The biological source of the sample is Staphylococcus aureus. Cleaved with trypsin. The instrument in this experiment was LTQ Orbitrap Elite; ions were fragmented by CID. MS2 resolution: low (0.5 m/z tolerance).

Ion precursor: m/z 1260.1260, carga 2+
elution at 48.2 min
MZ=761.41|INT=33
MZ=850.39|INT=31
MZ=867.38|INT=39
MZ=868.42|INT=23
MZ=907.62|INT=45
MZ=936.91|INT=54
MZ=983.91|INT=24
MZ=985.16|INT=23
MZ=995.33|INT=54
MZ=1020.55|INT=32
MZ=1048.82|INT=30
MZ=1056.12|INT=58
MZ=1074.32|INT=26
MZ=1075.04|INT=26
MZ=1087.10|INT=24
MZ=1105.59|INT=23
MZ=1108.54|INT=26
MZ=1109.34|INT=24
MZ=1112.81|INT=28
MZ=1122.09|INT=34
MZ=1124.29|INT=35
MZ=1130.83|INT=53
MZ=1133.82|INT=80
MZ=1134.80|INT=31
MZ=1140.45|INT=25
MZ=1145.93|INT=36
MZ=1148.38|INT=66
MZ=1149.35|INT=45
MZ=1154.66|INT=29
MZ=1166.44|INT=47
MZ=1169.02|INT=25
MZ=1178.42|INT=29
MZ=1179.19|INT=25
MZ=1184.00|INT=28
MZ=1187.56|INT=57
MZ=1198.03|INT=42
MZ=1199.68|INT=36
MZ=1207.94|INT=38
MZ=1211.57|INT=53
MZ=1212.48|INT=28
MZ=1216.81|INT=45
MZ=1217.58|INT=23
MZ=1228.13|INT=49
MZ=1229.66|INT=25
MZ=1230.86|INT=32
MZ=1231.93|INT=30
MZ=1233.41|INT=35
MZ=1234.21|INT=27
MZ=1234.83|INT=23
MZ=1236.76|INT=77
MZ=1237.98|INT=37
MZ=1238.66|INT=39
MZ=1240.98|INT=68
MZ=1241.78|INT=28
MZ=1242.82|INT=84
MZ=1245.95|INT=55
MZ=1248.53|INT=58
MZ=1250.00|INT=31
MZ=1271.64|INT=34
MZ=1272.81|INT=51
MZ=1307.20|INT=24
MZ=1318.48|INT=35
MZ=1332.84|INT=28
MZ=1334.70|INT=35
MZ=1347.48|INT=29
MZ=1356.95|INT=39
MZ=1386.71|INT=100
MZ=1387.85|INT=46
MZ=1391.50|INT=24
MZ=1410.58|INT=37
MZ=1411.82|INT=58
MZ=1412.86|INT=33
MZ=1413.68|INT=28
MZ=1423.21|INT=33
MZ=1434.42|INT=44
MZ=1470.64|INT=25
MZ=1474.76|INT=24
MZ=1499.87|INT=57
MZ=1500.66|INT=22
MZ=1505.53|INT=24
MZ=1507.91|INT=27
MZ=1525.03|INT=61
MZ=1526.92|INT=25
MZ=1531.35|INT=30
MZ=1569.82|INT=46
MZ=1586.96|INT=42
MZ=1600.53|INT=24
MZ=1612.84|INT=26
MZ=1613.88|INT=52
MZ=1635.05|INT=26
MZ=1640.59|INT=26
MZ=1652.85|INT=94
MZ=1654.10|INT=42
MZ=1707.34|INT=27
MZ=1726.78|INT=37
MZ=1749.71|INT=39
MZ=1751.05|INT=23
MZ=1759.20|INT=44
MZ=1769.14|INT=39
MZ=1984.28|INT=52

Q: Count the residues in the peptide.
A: It has 20 residues.

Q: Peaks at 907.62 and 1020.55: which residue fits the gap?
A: A gap of 112.93 fits leucine or isoleucine (L/I), residue mass 113.08.

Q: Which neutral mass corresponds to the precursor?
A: 2518.237 Da; that is (m/z − 1.00728) times 2.

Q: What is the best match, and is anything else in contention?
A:
  SHNYSYDQLYDLINEKYLIK 0.99

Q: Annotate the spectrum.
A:
- b7-NH3, 850.39
- b7, 867.38
- b7+i, 868.42
- y7, 907.62
- b8, 995.33
- y8, 1020.55
- b17(2+), 1074.32
- b9, 1108.54
- y9, 1133.82
- y9+i, 1134.80
- y18(2+), 1148.38
- y19(2+), 1216.81
- b10, 1271.64
- b11, 1386.71
- b11+i, 1387.85
- y11, 1411.82
- y11+i, 1412.86
- b12, 1499.87
- y12-NH3, 1507.91
- y12, 1525.03
- b13, 1612.84
- y13-H2O, 1635.05
- y13, 1652.85
- b14, 1726.78
- y14-NH3, 1751.05

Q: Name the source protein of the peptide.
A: Bifunctional autolysin (atl, P0C5Z8), residues 390 to 409 (not unique: other genes encoding it, 18).